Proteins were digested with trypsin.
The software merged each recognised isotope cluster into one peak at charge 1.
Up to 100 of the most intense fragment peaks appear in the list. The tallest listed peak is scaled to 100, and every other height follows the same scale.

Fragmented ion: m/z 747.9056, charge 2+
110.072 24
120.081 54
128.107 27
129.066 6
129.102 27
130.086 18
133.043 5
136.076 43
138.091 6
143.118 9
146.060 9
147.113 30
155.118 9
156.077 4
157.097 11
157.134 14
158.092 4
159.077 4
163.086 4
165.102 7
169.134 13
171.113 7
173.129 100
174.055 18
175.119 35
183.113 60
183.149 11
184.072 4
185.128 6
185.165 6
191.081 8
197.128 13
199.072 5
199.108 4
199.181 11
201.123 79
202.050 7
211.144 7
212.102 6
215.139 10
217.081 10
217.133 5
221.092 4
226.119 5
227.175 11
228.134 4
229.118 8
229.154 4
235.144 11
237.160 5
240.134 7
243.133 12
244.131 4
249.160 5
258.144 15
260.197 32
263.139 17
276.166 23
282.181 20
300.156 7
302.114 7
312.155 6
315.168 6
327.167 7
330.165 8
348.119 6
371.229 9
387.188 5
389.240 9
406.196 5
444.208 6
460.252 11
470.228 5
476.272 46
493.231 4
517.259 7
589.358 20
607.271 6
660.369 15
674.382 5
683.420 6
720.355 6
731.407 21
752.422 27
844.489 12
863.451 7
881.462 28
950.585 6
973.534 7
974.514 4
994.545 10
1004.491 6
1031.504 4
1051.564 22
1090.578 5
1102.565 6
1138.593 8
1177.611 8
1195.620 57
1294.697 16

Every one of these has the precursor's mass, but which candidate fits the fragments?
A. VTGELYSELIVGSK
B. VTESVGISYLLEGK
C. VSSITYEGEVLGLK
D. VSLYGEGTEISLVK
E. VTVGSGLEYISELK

(E)
Count of matched b and y ions: 5 for A, 4 for B, 3 for C, 2 for D and 13 for E.

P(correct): 99%
Annotated peaks:
147.113 → y1+
260.197 → y2+
389.240 → y3+
476.272 → y4+
589.358 → y5+
752.422 → y6+
881.462 → y7+
994.545 → y8+
1051.564 → y9+
1138.593 → y10+
1195.620 → y11+
1294.697 → y12+
201.123 → b2+
129.102 → y1-H2O+
130.086 → y1-NH3+
371.229 → y3-H2O+
863.451 → y7-H2O+
1177.611 → y11-H2O+
183.113 → b2-H2O+
282.181 → b3-H2O+
173.129 → a2+
143.118 → internal-GL-CO
157.097 → internal-VG
171.113 → internal-GL
199.072 → internal-SE-H2O
215.139 → internal-LE-CO
217.081 → internal-SE
226.119 → internal-VGS-H2O
240.134 → internal-TVG-H2O
243.133 → internal-LE
244.131 → internal-VGS
258.144 → internal-TVG
300.156 → internal-GLE
312.155 → internal-ISE-H2O
315.168 → internal-GSGL
330.165 → internal-ISE
387.188 → internal-SGLE
406.196 → internal-LEY
493.231 → internal-EYIS
136.076 → imm(Y)